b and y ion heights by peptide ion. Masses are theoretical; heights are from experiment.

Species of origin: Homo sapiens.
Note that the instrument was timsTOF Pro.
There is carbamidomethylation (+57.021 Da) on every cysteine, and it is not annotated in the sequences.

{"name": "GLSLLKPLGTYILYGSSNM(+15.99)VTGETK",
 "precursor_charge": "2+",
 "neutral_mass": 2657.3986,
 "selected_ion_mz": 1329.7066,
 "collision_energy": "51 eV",
 "ms2": [[1289.568, 42.0, "y12"], [1126.505, 62.0, "y11"], [822.545, 56.0, "b8"], [634.341, 50.0, "y6"], [612.408, 37.0, "b6"], [535.272, 31.0, "y5"], [484.313, 11.0, "b5"], [371.229, 84.0, "b4"], [258.145, 100.0, "b3"]]}

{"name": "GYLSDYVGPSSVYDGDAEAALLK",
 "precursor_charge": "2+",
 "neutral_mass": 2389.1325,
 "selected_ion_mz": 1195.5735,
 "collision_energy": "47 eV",
 "ms2": [[1535.759, 21.5, "y15"], [1438.706, 43.1, "y14"], [1126.505, 100.0, "b11"], [887.483, 66.2, "y9"], [798.367, 47.7, "b7"], [715.435, 56.9, "y7"], [699.298, 95.4, "b6"], [373.281, 67.7, "y3"], [334.176, 89.2, "b3"]]}

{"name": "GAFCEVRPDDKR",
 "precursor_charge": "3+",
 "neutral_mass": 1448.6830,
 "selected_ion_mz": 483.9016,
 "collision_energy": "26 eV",
 "ms2": [[1147.484, 4.5, "b10"], [696.838, 8.3, "y11++"], [661.320, 76.9, "y10++"], [630.321, 37.5, "y5"], [587.785, 58.0, "y9++"], [533.268, 3.2, "y4"], [507.770, 100.0, "y8++"], [443.249, 53.9, "y7++"], [436.165, 20.5, "b4"], [418.241, 18.3, "y3"], [393.714, 31.7, "y6++"], [315.664, 36.9, "y5++"], [303.214, 78.9, "y2"]]}

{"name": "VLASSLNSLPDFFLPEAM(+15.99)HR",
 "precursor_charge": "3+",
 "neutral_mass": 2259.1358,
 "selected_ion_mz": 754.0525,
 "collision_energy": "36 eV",
 "ms2": [[1375.646, 63.7, "y11"], [1278.594, 42.8, "y10"], [1244.652, 49.4, "b12"], [1163.567, 27.5, "y9"], [1081.041, 46.1, "y19++"], [1024.499, 53.9, "y18++"], [1016.498, 43.9, "y8"], [901.948, 56.1, "y15++"], [885.504, 43.9, "b9"], [869.430, 54.9, "y7"], [845.406, 47.2, "y14++"], [772.420, 58.3, "b8"], [756.346, 87.9, "y6"], [744.869, 100.0, "y12++"], [685.388, 61.5, "b7"], [659.293, 46.1, "y5"], [530.250, 59.3, "y4"], [458.261, 13.2, "b5"], [435.219, 90.1, "y7++"], [378.677, 96.7, "y6++"], [371.229, 34.1, "b4"], [213.160, 63.7, "b2"]]}

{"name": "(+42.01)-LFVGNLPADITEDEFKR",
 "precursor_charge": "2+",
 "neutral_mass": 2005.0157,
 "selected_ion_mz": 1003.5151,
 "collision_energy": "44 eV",
 "ms2": [[1703.860, 1.9, "y15"], [1604.792, 1.9, "y14"], [1547.770, 3.8, "y13"], [1433.727, 16.6, "y12"], [1427.705, 6.3, "b13"], [1320.643, 28.0, "y11"], [1223.590, 7.8, "y10"], [1183.636, 4.6, "b11"], [1152.553, 17.0, "y9"], [1082.588, 8.4, "b10"], [1037.526, 17.5, "y8"], [969.504, 4.2, "b9"], [924.442, 10.5, "y7"], [854.477, 7.6, "b8"], [823.394, 8.6, "y6"], [783.440, 9.5, "b7"], [694.352, 10.1, "y5"], [686.387, 100.0, "b6"], [579.325, 30.3, "y4"], [573.303, 54.5, "b5"], [459.260, 36.4, "b4"], [450.282, 12.2, "y3"], [402.239, 36.6, "b3"], [303.214, 5.7, "y2"], [303.170, 40.8, "b2"]]}

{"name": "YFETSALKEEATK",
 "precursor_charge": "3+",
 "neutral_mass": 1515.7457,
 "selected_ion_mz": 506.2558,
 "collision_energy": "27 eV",
 "ms2": [[1077.579, 36.8, "y10"], [976.531, 42.4, "y9"], [889.499, 18.4, "y8"], [818.462, 52.0, "y7"], [705.378, 53.6, "y6"], [677.348, 100.0, "y12++"], [635.304, 46.4, "b11++"], [603.814, 96.0, "y11++"], [577.283, 86.4, "y5"], [539.293, 80.0, "y10++"], [488.769, 50.4, "y9++"], [448.240, 59.2, "y4"], [445.253, 59.2, "y8++"], [440.182, 28.8, "b3"], [409.735, 41.6, "y7++"], [319.198, 65.6, "y3"], [311.139, 36.8, "b2"], [248.160, 44.0, "y2"]]}

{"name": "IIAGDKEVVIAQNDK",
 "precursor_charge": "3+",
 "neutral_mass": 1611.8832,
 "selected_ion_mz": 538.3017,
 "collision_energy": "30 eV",
 "ms2": [[1038.619, 6.1, "b10"], [1015.542, 11.4, "y9"], [925.535, 2.5, "b9"], [886.499, 32.5, "y8"], [826.467, 20.3, "b8"], [787.431, 17.0, "y7"], [750.407, 18.0, "y14++"], [727.398, 12.2, "b7"], [693.865, 22.3, "y13++"], [688.362, 49.8, "y6"], [658.346, 19.5, "y12++"], [598.356, 17.5, "b6"], [575.278, 100.0, "y5"], [572.322, 23.9, "y10++"], [504.241, 16.5, "y4"], [470.261, 11.7, "b5"], [463.271, 16.2, "b9++"], [376.183, 30.5, "y3"], [262.140, 14.2, "y2"], [227.175, 9.4, "b2"]]}

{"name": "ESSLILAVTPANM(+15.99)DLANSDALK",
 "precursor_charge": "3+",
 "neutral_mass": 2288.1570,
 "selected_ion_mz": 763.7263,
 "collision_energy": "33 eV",
 "ms2": [[1375.652, 13.1, "y13"], [1278.599, 19.7, "y12"], [1207.562, 13.6, "y11"], [1093.519, 23.9, "y10"], [1037.048, 18.3, "y20++"], [946.484, 14.1, "y9"], [936.990, 39.9, "y18++"], [914.519, 23.9, "b9"], [880.448, 41.3, "y17++"], [831.457, 18.3, "y8"], [823.906, 24.4, "y16++"], [813.472, 10.8, "b8"], [788.388, 39.4, "y15++"], [738.854, 68.6, "y14++"], [718.373, 23.9, "y7"], [714.403, 27.2, "b7"], [688.330, 100.0, "y13++"], [647.336, 13.1, "y6"], [643.366, 26.3, "b6"], [639.803, 9.9, "y12++"], [547.263, 23.5, "y10++"], [533.293, 12.2, "y5"], [530.282, 44.6, "b5"], [446.261, 27.2, "y4"], [417.198, 22.1, "b4"], [331.234, 42.3, "y3"], [304.114, 35.7, "b3"]]}

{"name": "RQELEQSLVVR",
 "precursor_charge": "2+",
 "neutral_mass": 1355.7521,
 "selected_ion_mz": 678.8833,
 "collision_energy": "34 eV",
 "ms2": [[1200.658, 100.0, "y10"], [1083.579, 41.5, "b9"], [1072.600, 59.6, "y9"], [984.511, 54.2, "b8"], [943.557, 37.2, "y8"], [871.427, 50.0, "b7"], [830.473, 11.7, "y7"], [701.430, 22.3, "y6"], [656.336, 55.3, "b5"], [414.210, 50.0, "b3"], [285.167, 11.7, "b2"], [274.187, 55.3, "y2"]]}

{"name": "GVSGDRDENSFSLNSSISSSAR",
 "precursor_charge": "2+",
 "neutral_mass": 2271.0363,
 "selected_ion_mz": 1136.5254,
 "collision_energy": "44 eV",
 "ms2": [[1565.683, 73.8, "b15"], [1164.492, 100.0, "b11"], [908.443, 37.7, "y9"], [816.348, 88.5, "b8"], [794.400, 82.0, "y8"], [687.306, 100.0, "b7"]]}

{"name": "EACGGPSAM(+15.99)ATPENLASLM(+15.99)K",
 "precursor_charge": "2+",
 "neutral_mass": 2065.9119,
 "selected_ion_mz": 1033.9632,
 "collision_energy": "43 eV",
 "ms2": [[1408.681, 11.9, "y13"], [1337.644, 38.1, "y12"], [1190.609, 92.9, "y11"], [1119.571, 75.0, "y10"], [1049.403, 11.9, "b11"], [1018.524, 33.3, "y9"], [948.355, 28.6, "b10"], [877.318, 26.2, "b9"], [792.428, 81.0, "y7"], [730.282, 86.9, "b8"], [678.385, 75.0, "y6"], [659.245, 27.4, "b7"], [565.301, 66.7, "y5"], [494.264, 96.4, "y4"], [475.161, 28.6, "b5"], [418.139, 39.3, "b4"], [407.232, 46.4, "y3"], [361.118, 100.0, "b3"]]}

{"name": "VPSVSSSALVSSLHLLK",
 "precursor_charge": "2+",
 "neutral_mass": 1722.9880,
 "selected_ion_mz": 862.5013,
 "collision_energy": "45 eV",
 "ms2": [[1527.874, 19.5, "y15"], [1341.774, 12.6, "y13"], [1254.742, 27.0, "y12"], [1214.663, 6.3, "b13"], [1167.710, 59.8, "y11"], [1080.678, 5.7, "y10"], [1009.640, 17.8, "y9"], [927.515, 32.2, "b10"], [896.556, 33.3, "y8"], [828.446, 25.3, "b9"], [797.488, 64.4, "y7"], [715.362, 23.6, "b8"], [710.456, 18.4, "y6"], [644.325, 58.6, "b7"], [623.424, 27.0, "y5"], [557.293, 31.6, "b6"], [510.340, 100.0, "y4"], [470.261, 36.2, "b5"], [383.229, 55.2, "b4"], [373.281, 37.9, "y3"], [284.160, 60.9, "b3"], [260.197, 17.2, "y2"]]}

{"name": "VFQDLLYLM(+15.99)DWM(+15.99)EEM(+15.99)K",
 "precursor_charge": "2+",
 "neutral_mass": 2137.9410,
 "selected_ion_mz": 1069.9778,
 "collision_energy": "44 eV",
 "ms2": [[1423.558, 9.9, "y10"], [1260.495, 9.9, "y9"], [1147.410, 55.5, "y8"], [1139.581, 31.7, "b9"], [1000.375, 85.2, "y7"], [992.545, 11.9, "b8"], [885.348, 48.5, "y6"], [879.461, 77.2, "b7"], [716.398, 58.4, "b6"], [699.269, 26.7, "y5"], [603.314, 73.3, "b5"], [552.233, 46.5, "y4"], [490.230, 100.0, "b4"], [423.191, 71.3, "y3"], [375.203, 82.2, "b3"], [294.148, 57.4, "y2"], [247.144, 65.3, "b2"]]}